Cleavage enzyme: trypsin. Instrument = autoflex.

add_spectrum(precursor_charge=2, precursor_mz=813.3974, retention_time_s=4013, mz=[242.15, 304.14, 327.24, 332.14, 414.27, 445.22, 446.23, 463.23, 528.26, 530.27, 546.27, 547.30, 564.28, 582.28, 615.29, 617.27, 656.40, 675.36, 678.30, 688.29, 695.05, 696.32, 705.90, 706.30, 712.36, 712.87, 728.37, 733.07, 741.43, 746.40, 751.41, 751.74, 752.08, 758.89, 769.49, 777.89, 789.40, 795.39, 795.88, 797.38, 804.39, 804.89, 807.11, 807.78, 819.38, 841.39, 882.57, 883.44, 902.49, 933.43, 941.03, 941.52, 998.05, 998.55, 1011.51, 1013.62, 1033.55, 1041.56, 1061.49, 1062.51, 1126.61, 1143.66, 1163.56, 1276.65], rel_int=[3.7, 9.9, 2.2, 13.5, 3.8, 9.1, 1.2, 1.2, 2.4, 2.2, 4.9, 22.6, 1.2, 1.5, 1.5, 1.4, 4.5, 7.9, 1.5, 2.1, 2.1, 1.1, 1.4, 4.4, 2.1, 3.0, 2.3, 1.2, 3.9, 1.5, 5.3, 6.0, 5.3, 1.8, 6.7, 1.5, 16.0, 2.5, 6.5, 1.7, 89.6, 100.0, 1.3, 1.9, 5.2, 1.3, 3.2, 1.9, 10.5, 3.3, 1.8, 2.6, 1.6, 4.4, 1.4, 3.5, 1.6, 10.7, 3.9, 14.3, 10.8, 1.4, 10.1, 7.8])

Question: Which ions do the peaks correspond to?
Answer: y4 = 547.30, y5 = 675.36, y6 = 789.40, y7 = 902.49, y8 = 1062.51, y9 = 1163.56, y9^2 = 582.28, y10 = 1276.65, y11^2 = 712.36, b3 = 463.23, b4 = 564.28, y4-NH3 = 530.27, b2-H2O = 332.14, b3-H2O = 445.22, b4-H2O = 546.27, b5-H2O = 706.30, b6-H2O = 819.38, b7-H2O = 933.43, b8-H2O = 1061.49, parent-H2O^2 = 804.39, parent-NH3^2 = 804.89, y11^2 13C = 712.87

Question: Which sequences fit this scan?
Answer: W(ox)FLTC(cam)INQPQFR
Confidence in the match: 90%

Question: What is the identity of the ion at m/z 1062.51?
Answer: The peak at m/z 1062.51 comes from y8, that is, the last 8 residues (CINQPQFR), charge 1+.

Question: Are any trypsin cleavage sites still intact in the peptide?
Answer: No.

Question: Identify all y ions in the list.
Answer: y4, y5, y6, y7, y8, y9, y10 and y11.